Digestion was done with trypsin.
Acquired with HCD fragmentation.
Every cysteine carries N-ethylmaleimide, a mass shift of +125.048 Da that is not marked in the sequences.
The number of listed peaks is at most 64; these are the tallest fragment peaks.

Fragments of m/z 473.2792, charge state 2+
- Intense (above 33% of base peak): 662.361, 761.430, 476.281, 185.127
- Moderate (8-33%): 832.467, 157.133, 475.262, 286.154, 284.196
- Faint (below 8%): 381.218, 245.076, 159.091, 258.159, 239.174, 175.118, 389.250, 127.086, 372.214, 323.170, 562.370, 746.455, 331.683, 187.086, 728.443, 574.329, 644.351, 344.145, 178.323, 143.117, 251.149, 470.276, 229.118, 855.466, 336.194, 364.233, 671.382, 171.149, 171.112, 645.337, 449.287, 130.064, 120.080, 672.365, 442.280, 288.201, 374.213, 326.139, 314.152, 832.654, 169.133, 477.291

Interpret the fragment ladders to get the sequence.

Converting the precursor at m/z 473.2792 (2+) to neutral mass gives 944.544 Da.

y fragments, read from the C-terminus, starting with one water and one proton (19.018):
y1 175.118: +156.100 = R
y2 288.201: +113.083 = L/I
y3 389.250: +101.049 = T
y4 476.281: +87.031 = S
y5 662.361: +186.080 = W
y6 761.430: +99.069 = V
y7 832.467: +71.037 = A
Gap between the last y ion and the whole peptide (MH+): 113.08 = L/I

b ions: N-terminus first, starting mass one proton (1.007):
b2 185.127: +184.120 = perhaps A + L/I (order unknown)
b3 284.196: +99.069 = V
b4 470.276: +186.080 = W

Calculated mass 944.544 Da; matched peptide LAVWSTIR. These steps cannot tell L from I.

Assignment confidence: 0.99
Peak identities: 175.118 = y(1)+ | 288.201 = y(2)+ | 389.250 = y(3)+ | 476.281 = y(4)+ | 662.361 = y(5)+ | 331.683 = y(5)++ | 761.430 = y(6)+ | 381.218 = y(6)++ | 832.467 = y(7)+ | 185.127 = b(2)+ | 284.196 = b(3)+ | 470.276 = b(4)+ | 644.351 = y(5)-H2O+ | 645.337 = y(5)-NH3+ | 323.170 = y(5)-NH3++ | 372.214 = y(6)-H2O++ | 157.133 = a(2)+ | 442.280 = a(4)+ | 143.117 = int AV-CO | 171.112 = int AV | 258.159 = int VW-CO | 286.154 = int VW | 159.091 = W immonium